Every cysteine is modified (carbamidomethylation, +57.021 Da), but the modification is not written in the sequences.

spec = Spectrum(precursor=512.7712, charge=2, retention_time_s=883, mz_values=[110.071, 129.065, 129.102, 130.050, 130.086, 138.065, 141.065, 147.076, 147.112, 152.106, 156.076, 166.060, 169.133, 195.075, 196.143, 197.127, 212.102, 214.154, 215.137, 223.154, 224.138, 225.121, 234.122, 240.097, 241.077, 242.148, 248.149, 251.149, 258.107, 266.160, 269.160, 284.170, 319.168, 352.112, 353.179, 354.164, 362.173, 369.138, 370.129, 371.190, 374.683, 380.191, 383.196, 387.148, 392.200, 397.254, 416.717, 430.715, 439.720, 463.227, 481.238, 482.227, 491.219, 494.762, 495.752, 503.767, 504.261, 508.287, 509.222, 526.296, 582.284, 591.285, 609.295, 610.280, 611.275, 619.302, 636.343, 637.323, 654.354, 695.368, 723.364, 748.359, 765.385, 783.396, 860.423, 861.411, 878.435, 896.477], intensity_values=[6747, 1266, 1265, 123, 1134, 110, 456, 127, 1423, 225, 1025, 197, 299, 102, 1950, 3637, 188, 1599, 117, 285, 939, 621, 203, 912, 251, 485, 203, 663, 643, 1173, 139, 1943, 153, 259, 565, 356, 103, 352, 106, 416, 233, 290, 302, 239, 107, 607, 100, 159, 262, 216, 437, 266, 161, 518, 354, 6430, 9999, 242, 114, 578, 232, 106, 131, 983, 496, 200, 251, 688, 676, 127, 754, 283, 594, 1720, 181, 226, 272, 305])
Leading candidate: QLEQELHK
Certainty: 99%
Theoretical neutral mass: 1023.5349 Da
Precursor error: -6.9 ppm
Backbone bonds with an ion: 7 of 7
Protein match: Microspherule protein 1 (MCRS1, Q96EZ8)
Organism: Homo sapiens
Observed mass: 1023.528 Da
Fragment matches:
110.071 → imm. H
129.102 → y(1)-H2O
130.086 → y(1)-NH3
147.112 → y(1)
214.154 → a(2)
223.154 → internal LH-CO
224.138 → b(2)-H2O
225.121 → b(2)-NH3
240.097 → internal EQ-H2O
242.148 → b(2)
251.149 → internal LH
258.107 → internal EQ
266.160 → y(2)-H2O
284.170 → y(2)
319.168 → y(5)-NH3²⁺
353.179 → b(3)-H2O
354.164 → b(3)-NH3
369.138 → internal EQE-H2O
371.190 → b(3)
380.191 → internal ELH
383.196 → y(6)-H2O²⁺
387.148 → internal EQE
392.200 → y(6)²⁺
397.254 → y(3)
430.715 → b(7)-H2O²⁺
439.720 → b(7)²⁺
481.238 → b(4)-H2O
482.227 → b(4)-NH3
503.767 → parent-H2O²⁺
504.261 → parent-NH3²⁺
508.287 → y(4)-H2O
526.296 → y(4)
610.280 → b(5)-H2O
636.343 → y(5)-H2O
637.323 → y(5)-NH3
654.354 → y(5)
723.364 → b(6)-H2O
765.385 → y(6)-H2O
783.396 → y(6)
860.423 → b(7)-H2O
861.411 → b(7)-NH3
878.435 → b(7)
896.477 → y(7)

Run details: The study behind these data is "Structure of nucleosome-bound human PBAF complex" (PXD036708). The sample was taken from Homo sapiens. Conditions of this sample: strain: Expi293F; material: purified recombinant PBAF complex bound to acetylated nucleosome; treatment: DSS cross-linking with ADP-BeF3. enzyme=trypsin. Note that the data were acquired on Q Exactive with HCD fragmentation.